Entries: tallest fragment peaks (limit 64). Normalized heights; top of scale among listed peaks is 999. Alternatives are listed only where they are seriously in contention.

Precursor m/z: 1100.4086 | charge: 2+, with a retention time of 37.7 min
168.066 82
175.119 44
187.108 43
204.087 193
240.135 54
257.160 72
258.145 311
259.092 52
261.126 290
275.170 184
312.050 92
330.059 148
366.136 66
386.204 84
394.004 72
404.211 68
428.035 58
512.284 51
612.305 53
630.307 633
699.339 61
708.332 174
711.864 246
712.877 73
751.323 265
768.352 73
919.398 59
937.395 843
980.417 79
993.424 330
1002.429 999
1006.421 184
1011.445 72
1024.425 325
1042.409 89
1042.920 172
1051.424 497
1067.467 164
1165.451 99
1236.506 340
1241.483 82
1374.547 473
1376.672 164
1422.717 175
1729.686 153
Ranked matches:
1. SVYSDRGGDSPDS(+79.97)S(+79.97)PEEQK (very strong, 98%)
Mods: phosphorylation on S13 and phosphorylation on S14
Elemental formula: C82H128N24O43P2
Monoisotopic mass: 2198.8042 Da
Mass error: -0.7 ppm
Matched intensity: 45%
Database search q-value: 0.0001
Neutral mass: 2198.803 Da
Order not fixed by the main ion series: S1-V2, Y3-R6, G7-D9, P11-D12, P15-E16, Q18-K19
Marked peaks: 937.395 (b9); 630.307 (y5); 1051.424 (precursor-H3PO4++); 1236.506 (b12); 1024.425 (b10); 258.145 (y2-NH3); 1006.421 (b10-H2O); 275.170 (y2); 708.332 (b6); 1165.451 (y10-H3PO4); 386.204 (y3-H2O); 257.160 (y2-H2O); 404.211 (y3); 919.398 (b9-H2O); 259.092 (internal EE); 187.108 (b2)

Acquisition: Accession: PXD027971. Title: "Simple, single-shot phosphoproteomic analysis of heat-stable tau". Species listed for the study: Macaca mulatta and Rattus norvegicus. Sample conditions: material: dorsolateral prefrontal cortex; time: 7 years of age; age group: young; extract: heat-stable fraction, TiO2 phosphopeptide enrichment. Cleaved with trypsin. Acquired on Q Exactive.